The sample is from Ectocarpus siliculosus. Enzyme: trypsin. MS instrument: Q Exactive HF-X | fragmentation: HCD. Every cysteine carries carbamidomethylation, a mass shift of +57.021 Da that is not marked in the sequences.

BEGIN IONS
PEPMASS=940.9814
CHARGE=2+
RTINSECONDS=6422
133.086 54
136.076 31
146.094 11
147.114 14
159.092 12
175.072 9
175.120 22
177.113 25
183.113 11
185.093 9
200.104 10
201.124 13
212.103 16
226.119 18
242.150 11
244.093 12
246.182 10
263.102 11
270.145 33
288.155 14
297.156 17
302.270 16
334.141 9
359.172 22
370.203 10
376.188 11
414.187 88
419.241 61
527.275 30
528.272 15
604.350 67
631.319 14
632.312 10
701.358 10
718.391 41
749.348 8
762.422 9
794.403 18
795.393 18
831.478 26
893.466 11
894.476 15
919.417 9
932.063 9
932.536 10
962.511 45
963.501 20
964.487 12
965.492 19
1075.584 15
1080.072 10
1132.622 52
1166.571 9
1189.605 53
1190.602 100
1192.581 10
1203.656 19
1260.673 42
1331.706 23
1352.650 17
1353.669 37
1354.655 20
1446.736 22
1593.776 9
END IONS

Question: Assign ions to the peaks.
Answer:
| m/z | ion |
|---|---|
| 147.114 | y1 +K |
| 246.182 | y2 +V |
| 604.350 | y5 +PNF |
| 718.391 | y6 +N |
| 831.478 | y7 +L |
| 962.511 | y8 +M |
| 1075.584 | y9 +I |
| 1132.622 | y10 +G |
| 1203.656 | y11 +A |
| 1260.673 | y12 +G |
| 1331.706 | y13 +A |
| 1446.736 | y14 +D |
| 175.072 | b2 +SS |
| 288.155 | b3 +I |
| 749.348 | b8 |
| 701.358 | y6-NH3 |
| 270.145 | b3-H2O |
| 200.104 | internal AGA |
| 242.150 | internal AGI |
| 244.093 | internal DAG |
| 334.141 | internal FDA |
| 359.172 | internal PNF |
| 376.188 | internal IFD |

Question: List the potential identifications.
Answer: SSIFDAGAGIMLNPNFVK
Confidence in the match: high

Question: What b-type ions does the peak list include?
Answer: b2, b3 and b8.

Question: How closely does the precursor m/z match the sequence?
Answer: Against the calculated m/z of 940.9824, the error is -1.0 ppm.

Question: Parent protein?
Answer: Glyceraldehyde-3-phosphate dehydrogenase (GAP, D7FSU9), residues 335 to 352.

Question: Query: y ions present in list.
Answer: y1, y2, y5, y6, y7, y8, y9, y10, y11, y12, y13 and y14.